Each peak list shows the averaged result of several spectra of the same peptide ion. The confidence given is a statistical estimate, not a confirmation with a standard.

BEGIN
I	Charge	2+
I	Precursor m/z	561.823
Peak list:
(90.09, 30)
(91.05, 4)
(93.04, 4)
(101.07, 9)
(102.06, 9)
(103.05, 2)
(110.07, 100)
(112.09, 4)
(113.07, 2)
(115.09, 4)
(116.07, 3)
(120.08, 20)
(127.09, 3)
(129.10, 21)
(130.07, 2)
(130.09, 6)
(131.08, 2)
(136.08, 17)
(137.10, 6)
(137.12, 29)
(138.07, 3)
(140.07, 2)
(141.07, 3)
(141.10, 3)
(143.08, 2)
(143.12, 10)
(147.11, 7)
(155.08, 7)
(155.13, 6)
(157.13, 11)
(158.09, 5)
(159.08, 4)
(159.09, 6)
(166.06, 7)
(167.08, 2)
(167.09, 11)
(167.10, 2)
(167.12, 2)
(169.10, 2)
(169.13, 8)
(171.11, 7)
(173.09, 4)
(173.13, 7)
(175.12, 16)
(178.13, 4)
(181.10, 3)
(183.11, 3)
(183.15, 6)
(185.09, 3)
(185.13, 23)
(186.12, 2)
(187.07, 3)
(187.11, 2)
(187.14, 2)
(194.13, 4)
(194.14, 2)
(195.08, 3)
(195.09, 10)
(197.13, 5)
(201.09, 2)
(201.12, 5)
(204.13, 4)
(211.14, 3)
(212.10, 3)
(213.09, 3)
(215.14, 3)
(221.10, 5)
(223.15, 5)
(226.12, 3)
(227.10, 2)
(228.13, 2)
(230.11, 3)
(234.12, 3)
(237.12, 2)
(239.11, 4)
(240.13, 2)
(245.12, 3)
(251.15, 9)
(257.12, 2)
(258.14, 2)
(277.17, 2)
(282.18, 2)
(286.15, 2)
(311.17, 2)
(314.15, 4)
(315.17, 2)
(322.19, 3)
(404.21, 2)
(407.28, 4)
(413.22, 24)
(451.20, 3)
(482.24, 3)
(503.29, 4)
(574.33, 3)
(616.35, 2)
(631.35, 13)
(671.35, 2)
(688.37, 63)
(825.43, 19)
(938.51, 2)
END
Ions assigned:
175.12: y1 +R
503.29: y5
574.33: y6 +A
631.35: y7 +G
688.37: y8 +G
825.43: y9 +H
413.22: y9^2
938.51: y10 +I
185.13: b2 +IA
158.09: y1-NH3
245.12: y2-NH3
671.35: y8-NH3
404.21: y9-H2O^2
167.12: b2-H2O
157.13: a2
167.09: internal HG-CO
173.13: internal IS-CO
183.11: internal IS-H2O
195.09: internal HG
201.12: internal IS
223.15: internal IH-CO
251.15: internal IH
257.12: internal GAGA
322.19: internal AIH
110.07: imm(H)
112.09: imm(R-NH3)
Peptide call: IAIHGGAGAISR
Confidence: almost certain, 99%
Bond coverage: 7 of 11 | From protein: Isoaspartyl peptidase (iaaA, P37595) | Species: Escherichia coli | Residues the ladder does not order: I1-A2, G8-S11

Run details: Biological source: Escherichia coli. Which fragmentation method? HCD.